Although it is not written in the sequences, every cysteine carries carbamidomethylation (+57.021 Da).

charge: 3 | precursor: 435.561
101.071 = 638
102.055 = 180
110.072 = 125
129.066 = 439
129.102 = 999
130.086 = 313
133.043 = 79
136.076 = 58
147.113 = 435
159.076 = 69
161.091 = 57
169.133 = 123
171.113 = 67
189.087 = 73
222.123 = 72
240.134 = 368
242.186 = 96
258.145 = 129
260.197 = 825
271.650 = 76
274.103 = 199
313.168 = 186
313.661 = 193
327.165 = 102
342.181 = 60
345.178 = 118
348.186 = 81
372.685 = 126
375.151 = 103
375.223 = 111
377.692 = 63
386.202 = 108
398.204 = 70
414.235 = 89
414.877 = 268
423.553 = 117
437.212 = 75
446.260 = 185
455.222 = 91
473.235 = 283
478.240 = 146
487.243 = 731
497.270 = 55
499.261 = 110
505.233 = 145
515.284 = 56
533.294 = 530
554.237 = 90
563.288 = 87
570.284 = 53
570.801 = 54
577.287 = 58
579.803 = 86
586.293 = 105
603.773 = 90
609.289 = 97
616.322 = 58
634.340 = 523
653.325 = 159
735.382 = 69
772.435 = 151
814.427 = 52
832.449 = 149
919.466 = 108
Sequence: GAEKSPTTSADLK
Chance of being right: 99%
Modifications: none; Formula: C54H93N15O22; Share of listed intensity explained: 65%; Organism: Homo sapiens; Order taken from the database: G1-A2, E3-K4
Annotation: 101.07: a2, 102.06: Imm-E, 129.07: b2, 129.10: y1-H2O, 130.09: y1-NH3, 147.11: y1, 159.08: int. SA, 161.09: int. TS-CO, 189.09: int. TS, 242.19: y2-H2O, 258.15: y5-H2O++, 260.20: y2, 274.10: int. SAD, 327.17: b7-H2O++, 345.18: int. EKS, 375.15: int. TSAD, 375.22: y3, 377.69: b8-H2O++, 386.20: b4, 414.24: int. KSPT, 446.26: y4, 455.22: b5-H2O, 473.24: b5, 515.28: y5-H2O, 533.29: y5, 570.28: b6, 579.80: y11-H2O++, 616.32: y6-H2O, 634.34: y6, 653.33: b7-H2O, 735.38: y7, 814.43: y8-H2O, 832.45: y8, 919.47: y9

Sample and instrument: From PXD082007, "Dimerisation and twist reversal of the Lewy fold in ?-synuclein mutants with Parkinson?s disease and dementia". Source species: Homo sapiens. Sarkosyl-insoluble pellets dissolved in hexafluoroisopropanol, dried, reduced/alkylated in urea, digested with Lys-C then trypsin, desalted on C18/Poros R3 stage tips; label-free LC-MS/MS on Q Exactive Plus Orbitrap. The sample: material: brain; extract: sarkosyl-insoluble fraction; clinical group: Parkinson's disease; method: label-free LC-MS/MS, Q Exactive Plus. The protease here was trypsin. Ion dissociation was performed by HCD.